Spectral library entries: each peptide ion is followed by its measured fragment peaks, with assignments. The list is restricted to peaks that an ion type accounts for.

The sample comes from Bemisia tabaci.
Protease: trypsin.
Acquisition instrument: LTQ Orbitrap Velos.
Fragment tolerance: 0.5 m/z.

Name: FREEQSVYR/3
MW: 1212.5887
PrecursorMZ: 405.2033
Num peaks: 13
338.0 25 y2
346.1 100 b5++
389.6 33 b6++
430.1 38 b7-H2O++ or b7-NH3++
437.4 49 y3
438.7 25 b7++
524.3 95 y4
525.2 24 y4 13C
562.2 15 b4
563.2 3 b4 13C
690.3 13 b5
691.3 4 b5 13C
777.3 7 b6
Conf.: high, 99%